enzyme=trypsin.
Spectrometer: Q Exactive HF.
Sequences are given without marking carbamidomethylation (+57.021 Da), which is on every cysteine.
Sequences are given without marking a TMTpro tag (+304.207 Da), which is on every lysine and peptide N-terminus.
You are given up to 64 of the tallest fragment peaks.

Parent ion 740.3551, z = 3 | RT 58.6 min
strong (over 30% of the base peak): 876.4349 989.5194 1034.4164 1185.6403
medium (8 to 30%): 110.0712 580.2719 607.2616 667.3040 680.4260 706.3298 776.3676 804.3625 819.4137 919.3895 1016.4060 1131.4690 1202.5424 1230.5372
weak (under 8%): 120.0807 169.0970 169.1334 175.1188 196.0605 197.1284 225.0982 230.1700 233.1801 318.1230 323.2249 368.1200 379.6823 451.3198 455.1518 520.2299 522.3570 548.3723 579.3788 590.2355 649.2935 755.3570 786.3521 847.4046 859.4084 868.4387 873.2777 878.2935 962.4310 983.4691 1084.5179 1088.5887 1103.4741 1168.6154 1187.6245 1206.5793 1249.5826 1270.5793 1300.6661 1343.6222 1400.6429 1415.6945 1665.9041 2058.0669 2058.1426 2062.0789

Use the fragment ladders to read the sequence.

The precursor has m/z 740.3551 and charge 3+, which gives a neutral mass of 2218.043 Da.

In the y series, reading runs from the C-terminus and begins at water plus a proton (19.018):
y1 175.1188: +156.1010 = R
y? 520.2299: +345.1111 = residues left unassigned
y? 607.2616: +87.0317 = S
y? 706.3298: +99.0682 = V
y? 819.4137: +113.0839 = L/I
y? 876.4349: +57.0212 = G
y? 989.5194: +113.0845 = L/I
y? 1088.5887: +99.0693 = V
y? 1185.6403: +97.0516 = P
y? 1300.6661: +115.0258 = D
y? 1415.6945: +115.0284 = D
Subtract the last y ion from the whole peptide (MH+): 803.36 = residues left unassigned

b series, read from the N-terminus, starting from a proton (1.007):
b2 580.2719: +579.2646 = a gap that fits C(+57.02) + D, after taking off the terminal +304.21 (order open)
b3 667.3040: +87.0321 = S
b4 804.3625: +137.0585 = H
b5 919.3895: +115.0270 = D
b6 1034.4164: +115.0269 = D
b7 1131.4690: +97.0526 = P
b8 1230.5372: +99.0682 = V
b9 1343.6222: +113.0850 = L/I
b10 1400.6429: +57.0207 = G

Partial sequence: [gap 579.2646]SHDDPVLGLVS[gap 345.1111]R. Each L may be isoleucine.

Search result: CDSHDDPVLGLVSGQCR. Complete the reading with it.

- (+304.21)-C(+57.02)D: calculated 579.265, observed 579.2646
- GQC(+57.02): calculated 345.111, observed 345.1111
The whole peptide comes to 2218.043 Da, against 2218.043 measured.

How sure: very high, 99%
Fragment annotation: imm. H 110.0712, internal PV-CO 169.1334, y1 175.1188, internal PV 197.1284, internal SH 225.0982, y2-NH3 318.1230, internal HDD 368.1200, internal DSHD 455.1518, y4 520.2299, b2 580.2719, y5-NH3 590.2355, y5 607.2616, b3-H2O 649.2935, b3 667.3040, y6 706.3298, a4 776.3676, b4-H2O 786.3521, b4 804.3625, y7 819.4137, y8-NH3 859.4084, y8 876.4349, b5 919.3895, y9 989.5194, b6-H2O 1016.4060, b6 1034.4164, y10 1088.5887, a7 1103.4741, b7 1131.4690, y11-NH3 1168.6154, y11 1185.6403, a8 1202.5424, b8 1230.5372, y12 1300.6661, b9 1343.6222, b10 1400.6429, y13 1415.6945